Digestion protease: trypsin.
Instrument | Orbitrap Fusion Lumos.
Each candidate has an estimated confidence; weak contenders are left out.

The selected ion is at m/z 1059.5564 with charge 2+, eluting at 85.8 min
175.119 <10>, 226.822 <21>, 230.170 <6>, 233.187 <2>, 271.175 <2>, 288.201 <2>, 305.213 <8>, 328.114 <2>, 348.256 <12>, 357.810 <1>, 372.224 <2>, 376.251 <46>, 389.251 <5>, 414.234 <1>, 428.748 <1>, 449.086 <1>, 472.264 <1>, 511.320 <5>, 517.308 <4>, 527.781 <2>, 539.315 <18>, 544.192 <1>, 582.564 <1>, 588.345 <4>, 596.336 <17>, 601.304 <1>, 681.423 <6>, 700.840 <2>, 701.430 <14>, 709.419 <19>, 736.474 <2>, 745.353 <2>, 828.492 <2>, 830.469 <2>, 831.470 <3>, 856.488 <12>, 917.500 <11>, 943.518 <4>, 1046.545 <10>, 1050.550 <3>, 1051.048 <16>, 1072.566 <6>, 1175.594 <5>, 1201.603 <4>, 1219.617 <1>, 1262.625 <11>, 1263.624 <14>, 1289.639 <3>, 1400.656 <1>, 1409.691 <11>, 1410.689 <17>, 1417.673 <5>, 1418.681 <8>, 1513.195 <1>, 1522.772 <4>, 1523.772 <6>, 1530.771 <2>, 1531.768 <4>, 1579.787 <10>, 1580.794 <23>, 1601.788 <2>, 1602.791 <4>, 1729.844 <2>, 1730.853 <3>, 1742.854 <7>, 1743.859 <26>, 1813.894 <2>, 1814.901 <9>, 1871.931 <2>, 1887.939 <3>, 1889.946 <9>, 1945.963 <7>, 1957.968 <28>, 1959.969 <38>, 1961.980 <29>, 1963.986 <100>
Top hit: (tmtpro)-AYGLFSEESELAQTLR
Probability: 99%
PTMs: a TMTpro tag on the N-terminus
Chemical formula: C88[13C]7H149N21[15N]2O31
Explained intensity: 52%
Precursor neutral mass: 2117.098 Da
Explained peaks: 175.119: y1, 288.201: y2, 389.251: y3, 517.308: y4, 588.345: y5, 701.430: y6, 830.469: y7, 917.500: y8, 1046.545: y9, 1175.594: y10, 1262.625: y11, 1409.691: y12, 1522.772: y13, 1579.787: y14, 1742.854: y15, 376.251: b1, 539.315: b2, 596.336: b3, 709.419: b4, 856.488: b5, 943.518: b6, 1072.566: b7, 1201.603: b8, 1417.673: b10, 1530.771: b11, 1601.788: b12, 1729.844: b13, 271.175: y2-NH3, 372.224: y3-NH3, 1813.894: b14-NH3, 348.256: a1, 511.320: a2, 681.423: a4, 828.492: a5, 1050.550: precursor-H2O²⁺, 1051.048: precursor-NH3²⁺, 414.234: int. LAQT, 305.213: whole tag, 1263.624: y11 isotope, 1410.689: y12 isotope, 1418.681: b10 isotope, 1523.772: y13 isotope, 1602.791: b12 isotope, 1730.853: b13 isotope